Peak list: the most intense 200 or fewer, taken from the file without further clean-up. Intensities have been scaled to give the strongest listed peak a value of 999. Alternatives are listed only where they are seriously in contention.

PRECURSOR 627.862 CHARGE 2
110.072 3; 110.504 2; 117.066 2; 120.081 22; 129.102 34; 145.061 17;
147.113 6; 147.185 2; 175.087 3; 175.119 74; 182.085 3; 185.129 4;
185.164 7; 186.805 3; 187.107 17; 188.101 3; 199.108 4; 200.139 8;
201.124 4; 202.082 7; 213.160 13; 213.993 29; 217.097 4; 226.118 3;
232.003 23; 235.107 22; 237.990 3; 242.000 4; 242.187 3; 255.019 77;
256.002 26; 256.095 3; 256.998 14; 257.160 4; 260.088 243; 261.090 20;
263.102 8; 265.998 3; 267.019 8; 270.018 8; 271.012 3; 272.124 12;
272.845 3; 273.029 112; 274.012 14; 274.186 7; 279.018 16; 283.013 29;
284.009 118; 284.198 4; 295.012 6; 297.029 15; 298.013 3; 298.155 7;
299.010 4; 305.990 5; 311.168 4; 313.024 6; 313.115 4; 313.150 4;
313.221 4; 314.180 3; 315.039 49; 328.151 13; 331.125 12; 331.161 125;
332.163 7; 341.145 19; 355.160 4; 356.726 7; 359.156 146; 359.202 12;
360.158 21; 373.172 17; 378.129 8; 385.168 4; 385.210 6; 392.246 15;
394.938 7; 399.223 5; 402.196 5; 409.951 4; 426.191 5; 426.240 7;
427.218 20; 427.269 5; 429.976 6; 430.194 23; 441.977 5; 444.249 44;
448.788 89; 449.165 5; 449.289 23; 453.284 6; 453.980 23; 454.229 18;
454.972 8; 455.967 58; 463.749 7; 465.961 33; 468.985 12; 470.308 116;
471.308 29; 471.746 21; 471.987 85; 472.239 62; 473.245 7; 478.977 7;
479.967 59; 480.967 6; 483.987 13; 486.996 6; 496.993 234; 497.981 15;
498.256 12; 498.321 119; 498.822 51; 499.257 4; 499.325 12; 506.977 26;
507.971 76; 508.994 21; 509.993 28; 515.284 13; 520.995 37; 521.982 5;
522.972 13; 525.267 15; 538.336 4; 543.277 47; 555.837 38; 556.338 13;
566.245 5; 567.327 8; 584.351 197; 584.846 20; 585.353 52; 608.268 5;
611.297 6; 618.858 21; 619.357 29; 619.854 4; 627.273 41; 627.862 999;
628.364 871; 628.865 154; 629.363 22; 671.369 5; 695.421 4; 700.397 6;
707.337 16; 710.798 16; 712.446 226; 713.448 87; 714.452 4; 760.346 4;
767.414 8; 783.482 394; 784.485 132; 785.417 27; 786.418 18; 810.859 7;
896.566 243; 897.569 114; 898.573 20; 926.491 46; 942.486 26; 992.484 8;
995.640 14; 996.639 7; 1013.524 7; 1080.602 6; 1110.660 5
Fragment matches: 175.119 [y1 +R], 274.186 [y2 +V], 470.308 [y4 +PV], 584.351 [y5 +N], 712.446 [y6 +K], 356.726 [y6++], 783.482 [y7 +A], 392.246 [y7++], 896.566 [y8 +L], 448.788 [y8++], 995.640 [y9 +V], 498.321 [y9++], 1110.660 [y10 +D], 555.837 [y10++], 145.061 [b2 +SG], 260.088 [b3 +D], 359.156 [b4 +V], 472.239 [b5 +L], 543.277 [b6 +A], 671.369 [b7 +K], 785.417 [b8 +N], 1080.602 [b11 +PVV], 257.160 [y2-NH3], 453.284 [y4-NH3], 567.327 [y5-NH3], 695.421 [y6-NH3], 341.145 [b4-H2O], 454.229 [b5-H2O], 525.267 [b6-H2O], 117.066 [a2], 331.161 [a4], 515.284 [a6], 618.858 [parent-H2O++], 627.862 [parent++], 185.129 [internal-LA], 185.164 [internal-VL-CO], 200.139 [internal-AK], 213.160 [internal-VL], 272.124 [internal-GDV], 284.198 [internal-VLA], 313.221 [internal-LAK], 314.180 [internal-AKN], 385.210 [internal-GDVL], 399.223 [internal-DVLA], 427.269 [internal-LAKN], 261.090 [b3 13C], 332.163 [a4 13C], 360.158 [b4 13C], 449.289 [y8++ 13C], 471.308 [y4 13C], 473.245 [b5 13C], 498.822 [y9++ 13C], 499.325 [y9++ 13C2], 556.338 [y10++ 13C], 585.353 [y5 13C], 619.357 [parent-H2O++ 13C], 619.854 [parent-H2O++ 13C2], 628.364 [parent++ 13C], 628.865 [parent++ 13C2], 629.363 [parent++ 13C3], 713.448 [y6 13C], 714.452 [y6 13C2], 784.485 [y7 13C], 786.418 [b8 13C], 897.569 [y8 13C], 898.573 [y8 13C2], 996.639 [y9 13C]
Call: SGDVLAKNPVVR (firm)
PTMs: none; Formula: C54H95N17O17; Monoisotopic mass: 1253.7092 Da; Bonds covered: 9 of 11; Protein's organism: Homo sapiens; Order taken from the database: S1-G2, P9-V10

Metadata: The sample was obtained from Homo sapiens. Peptides were produced with trypsin as the protease. Peptide fragmentation: HCD.